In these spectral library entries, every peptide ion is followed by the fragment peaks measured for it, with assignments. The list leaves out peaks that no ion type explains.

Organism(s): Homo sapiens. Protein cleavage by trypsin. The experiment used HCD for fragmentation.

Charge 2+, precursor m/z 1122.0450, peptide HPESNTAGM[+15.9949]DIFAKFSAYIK
110.07 4 H immonium
120.08 12 F immonium
129.10 24 y1-H2O+
130.09 7 y1-NH3+
136.08 3 Y immonium
147.11 11 y1+
233.16 7 int(IF-CO)
235.12 68 b2+
260.20 3 y2+
261.16 2 int(IF)
322.14 3 int(SAY)
346.15 39 b3-H2O+
364.16 3 b3+
423.26 12 y3+
451.19 2 b4+
494.30 8 y4+
547.23 3 b5-H2O+
581.33 19 y5+
648.27 4 b6-H2O+
666.29 3 b6+
710.39 7 y6-H2O+
719.31 3 b7-H2O+
728.40 16 y6+
737.32 10 b7+
856.50 9 y7+
927.53 4 y8+
940.48 3 y17++
972.99 4 y18-CH4SO++
983.45 3 b18-H2O++
1005.00 13 y18++
1021.51 25 y19-CH4SO++
1038.39 4 b10-H2O+
1044.51 3 y19-H2O++
1048.99 8 b19++
1053.52 35 y19++
1056.41 3 b10+
1074.60 9 y9+
1090.05 60 precursor-CH4SO++
1113.04 100 precursor-H2O++
1151.48 3 b11-H2O+
1169.50 10 b11+
1187.68 10 y10+
1298.54 3 b12-H2O+
1302.71 4 y11+
1316.55 7 b12+
1323.60 4 b13-CH4SO+
1369.59 4 b13-H2O+
1387.60 11 b13+
1506.74 8 y13+
1515.72 3 b14+
1577.80 8 y14+
1820.80 3 b17+
1879.93 8 y17+
2008.96 9 y18+
Probability: 99%

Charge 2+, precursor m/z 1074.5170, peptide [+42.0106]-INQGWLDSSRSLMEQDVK
101.07 14 Q immonium
128.11 30 a1+
129.10 16 y1-H2O+
130.09 7 y1-NH3+
147.11 32 y1+
242.15 9 a2+
246.18 48 y2+
252.13 24 b2-H2O+
270.15 28 b2+
361.21 10 y3+
398.21 9 b3+
455.23 34 b4+
489.27 17 y4+
618.32 13 y5+
640.32 14 y11++
749.35 16 y6+
754.38 20 b6+
847.42 8 y14++
875.93 17 y15++
939.96 26 y16++
1065.52 100 precursor-H2O++
1066.01 76 precursor-NH3++
1279.64 30 y11+
1394.67 18 y12+
1399.71 15 b12+
1507.74 26 y13+
1530.76 34 b13+
1659.79 20 b14+
1750.85 24 y15+
1878.93 18 y16+
1902.86 64 b16+
Probability: 99%

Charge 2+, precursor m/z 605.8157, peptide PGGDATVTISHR
127.09 3 a2+
155.08 15 b2+
175.12 27 y1+
212.10 14 b3+
309.12 16 b4-H2O+
312.18 13 y2+
327.13 85 b4+
370.17 5 a5+
380.16 6 b5-H2O+
398.17 39 b5+
399.21 58 y3+
481.21 26 b6-H2O+
499.22 11 b6+
512.30 26 y4+
580.28 25 b7-H2O+
596.81 15 precursor-H2O++
598.29 10 b7+
613.35 100 y5+
681.33 4 b8-H2O+
712.42 63 y6+
794.41 5 b9-H2O+
813.46 69 y7+
884.50 53 y8+
999.54 5 y9+
1056.54 16 y10+
1113.58 24 y11+
Probability: 99%

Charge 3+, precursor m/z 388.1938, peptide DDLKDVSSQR
175.12 27 y1+
203.07 24 a2+
231.06 20 b2+
242.18 6 int(LK)
286.15 5 y2-NH3+
303.18 23 y2+
357.21 7 int(DLK)
390.21 100 y3+
410.22 6 y7++
457.75 6 y8-H2O++
459.23 8 y4-H2O+
466.76 7 y8++
472.24 5 b4+
477.24 85 y4+
524.28 4 y9++
569.26 6 b5-H2O+
587.27 40 b5+
686.33 10 b6+
691.34 42 y6+
819.44 5 y7+
Probability: 99%

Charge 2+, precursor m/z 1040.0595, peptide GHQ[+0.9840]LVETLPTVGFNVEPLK
110.07 3 H immonium
120.08 2 F immonium
129.10 1 y1-H2O+
147.11 2 y1+
167.09 2 a2+
195.09 31 b2+
267.11 3 int(HQ[+0.9840])
306.12 14 b3-H2O+
324.13 39 b3+
357.25 27 y3+
437.21 32 b4+
468.29 2 y4-H2O+
486.29 3 y4+
508.29 12 a5+
536.28 36 b5+
665.33 21 b6+
699.40 3 y6+
748.37 11 b7-H2O+
766.38 22 b7+
846.48 3 y7+
861.45 58 b8-H2O+
879.46 70 b8+
903.50 19 y8+
1176.62 3 b11+
1200.66 100 y11+
1313.74 10 y12+
1314.75 10 y12+ M+1
1414.79 11 y13+
1415.80 12 y13+ M+1
1526.80 3 y14-NH3+
1543.83 16 y14+
Probability: 99%